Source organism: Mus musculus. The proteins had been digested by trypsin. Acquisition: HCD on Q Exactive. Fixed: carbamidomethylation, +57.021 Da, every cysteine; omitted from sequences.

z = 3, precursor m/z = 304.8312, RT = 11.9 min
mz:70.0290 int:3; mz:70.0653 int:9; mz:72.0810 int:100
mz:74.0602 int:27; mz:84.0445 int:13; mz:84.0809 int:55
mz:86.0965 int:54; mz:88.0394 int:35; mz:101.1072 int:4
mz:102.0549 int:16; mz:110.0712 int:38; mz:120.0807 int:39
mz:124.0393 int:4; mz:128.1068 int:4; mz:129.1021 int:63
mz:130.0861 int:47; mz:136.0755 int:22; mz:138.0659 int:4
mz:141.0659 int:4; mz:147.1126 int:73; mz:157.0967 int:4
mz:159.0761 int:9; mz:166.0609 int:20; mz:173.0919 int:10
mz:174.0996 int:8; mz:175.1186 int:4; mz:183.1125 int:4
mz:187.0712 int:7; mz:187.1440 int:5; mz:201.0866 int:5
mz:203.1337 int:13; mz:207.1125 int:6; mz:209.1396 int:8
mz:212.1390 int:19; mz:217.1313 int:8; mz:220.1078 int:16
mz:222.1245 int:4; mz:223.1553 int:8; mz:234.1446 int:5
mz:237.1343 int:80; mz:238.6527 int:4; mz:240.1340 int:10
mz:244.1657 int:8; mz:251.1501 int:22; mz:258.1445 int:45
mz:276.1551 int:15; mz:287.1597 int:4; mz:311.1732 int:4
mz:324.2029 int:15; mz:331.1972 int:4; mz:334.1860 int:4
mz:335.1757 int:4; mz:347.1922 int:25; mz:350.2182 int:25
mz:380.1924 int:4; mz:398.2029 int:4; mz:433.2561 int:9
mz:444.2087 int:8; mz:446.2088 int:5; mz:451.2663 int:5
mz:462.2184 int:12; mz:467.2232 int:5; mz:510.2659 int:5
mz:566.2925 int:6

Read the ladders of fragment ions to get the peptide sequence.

In neutral form, the 3+ precursor at m/z 304.8312 has a mass of 911.472 Da.

Stepping through the y ions from the C-terminus, beginning from water plus a proton (19.018):
y1 147.1126: +128.0948 = K
y2 276.1551: +129.0425 = E
y3 347.1922: +71.0371 = A
y4 462.2184: +115.0262 = D
From the last y ion up to MH+: 450.26 = a gap, not read here

With a proton (1.007) as the starting point, the b ladder from the N-terminus reads:
b2 237.1343: +236.1270 = a gap that may be H + V (this step gives no order)
b3 350.2182: +113.0839 = L/I
b4 451.2663: +101.0481 = T
b5 566.2925: +115.0262 = D
Subtracting water and the last b ion from MH+: 328.18 = a gap, not read here

Sequence with mass gaps: [gap 236.1270]LTDAEK. Read L as L or I.

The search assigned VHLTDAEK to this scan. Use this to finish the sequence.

Gap 236.1270 -> VH (236.127)
The whole peptide comes to 911.471 Da, against 911.472 measured.

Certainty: very strong
Fragment assignments:
V immonium: 72.0810
b2: 237.1343
y1: 147.1126
y1-18: 129.1021
K-17 immonium: 84.0809
L/I immonium: 86.0965
y1-17: 130.0861
y2-18: 258.1445
H immonium: 110.0712
D immonium: 88.0394
y1^2: 74.0602
b3: 350.2182
y3: 347.1922
internal-HL: 251.1501
E immonium: 102.0549
y2: 276.1551
E-18 immonium: 84.0445
y4: 462.2184
internal-AE-28: 173.0919
internal-DA-28: 159.0761
b4-18: 433.2561
y4-18: 444.2087
a2: 209.1396
internal-HL-28: 223.1553
y3^2: 174.0996
b4-18^2: 217.1313
internal-DA: 187.0712
b5: 566.2925
internal-AE: 201.0866
b4: 451.2663
internal-HLTD: 467.2232
K immonium: 101.1072
y7-18^2: 398.2029